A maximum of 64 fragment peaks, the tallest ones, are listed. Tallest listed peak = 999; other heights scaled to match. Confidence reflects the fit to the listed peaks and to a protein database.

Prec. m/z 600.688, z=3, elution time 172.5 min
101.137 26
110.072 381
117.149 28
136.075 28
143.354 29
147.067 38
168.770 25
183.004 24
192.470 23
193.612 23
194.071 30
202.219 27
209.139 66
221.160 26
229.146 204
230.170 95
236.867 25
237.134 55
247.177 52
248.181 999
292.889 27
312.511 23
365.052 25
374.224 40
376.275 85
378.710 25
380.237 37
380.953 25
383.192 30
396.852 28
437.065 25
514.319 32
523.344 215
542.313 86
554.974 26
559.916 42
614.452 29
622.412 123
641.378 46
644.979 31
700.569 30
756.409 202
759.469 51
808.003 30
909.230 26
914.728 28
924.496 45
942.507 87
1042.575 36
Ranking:
#1 (+229.16)-GSPAVDVSVHVFK(+229.16), probability 99%
Mods: a TMT 6/10/11-plex tag on the N-terminus and a TMT 6/10/11-plex tag on K13
Matched intensity: 42%
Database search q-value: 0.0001
Protein match: Transthyretin (TTR, P07489)
Organism: Oryctolagus cuniculus
Measured neutral mass: 1799.042 Da
Peaks accounted for:
376.275 y1 +K(+229.16)
523.344 y2 +F
622.412 y3 +V
759.469 y4 +H
380.237 y4++
374.224 b2 +(+229.16)-GS
542.313 b4 +PA
641.378 b5 +V
756.409 b6 +D
942.507 b8 +VS
924.496 b8-H2O
514.319 a4
383.192 internal PAVD
110.072 imm. H
230.170 intact tag

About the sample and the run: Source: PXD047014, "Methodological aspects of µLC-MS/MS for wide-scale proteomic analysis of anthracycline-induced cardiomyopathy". Origin (species): Oryctolagus cuniculus. Recorded for this sample: strain: New Zealand White; material: left ventricular myocardium; tmt channels: daunorubicin-treated and saline control, 3 animals each. enzyme=trypsin. Precursors were fragmented using HCD; instrument: Q Exactive.